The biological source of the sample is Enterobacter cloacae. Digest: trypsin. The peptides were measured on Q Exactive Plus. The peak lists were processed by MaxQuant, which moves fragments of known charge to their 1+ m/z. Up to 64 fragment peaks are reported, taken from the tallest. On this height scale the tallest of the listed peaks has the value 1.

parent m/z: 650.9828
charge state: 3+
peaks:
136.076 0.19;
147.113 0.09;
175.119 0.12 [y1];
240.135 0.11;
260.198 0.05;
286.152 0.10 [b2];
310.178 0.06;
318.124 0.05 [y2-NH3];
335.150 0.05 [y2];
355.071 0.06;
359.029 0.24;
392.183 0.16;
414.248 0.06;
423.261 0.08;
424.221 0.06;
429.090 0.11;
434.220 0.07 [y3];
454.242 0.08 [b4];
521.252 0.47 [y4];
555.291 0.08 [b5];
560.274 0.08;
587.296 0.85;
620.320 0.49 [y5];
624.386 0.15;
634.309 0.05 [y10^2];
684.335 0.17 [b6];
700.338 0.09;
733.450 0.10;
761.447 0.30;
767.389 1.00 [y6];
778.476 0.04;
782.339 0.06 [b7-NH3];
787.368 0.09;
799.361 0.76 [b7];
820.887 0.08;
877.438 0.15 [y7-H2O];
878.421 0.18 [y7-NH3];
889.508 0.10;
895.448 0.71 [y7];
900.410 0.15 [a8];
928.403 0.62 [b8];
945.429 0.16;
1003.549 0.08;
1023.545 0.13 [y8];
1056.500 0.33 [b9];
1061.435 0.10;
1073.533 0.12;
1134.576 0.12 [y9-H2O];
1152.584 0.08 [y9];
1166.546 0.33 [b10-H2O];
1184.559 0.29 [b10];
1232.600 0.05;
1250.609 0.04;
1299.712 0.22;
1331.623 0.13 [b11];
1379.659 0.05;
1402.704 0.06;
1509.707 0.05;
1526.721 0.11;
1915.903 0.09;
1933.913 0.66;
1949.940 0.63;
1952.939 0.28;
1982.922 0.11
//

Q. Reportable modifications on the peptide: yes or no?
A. Yes, report carbamidomethylation on C15.

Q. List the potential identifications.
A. REPATEDEKQFVSVC[Carbamidomethyl]R - very strong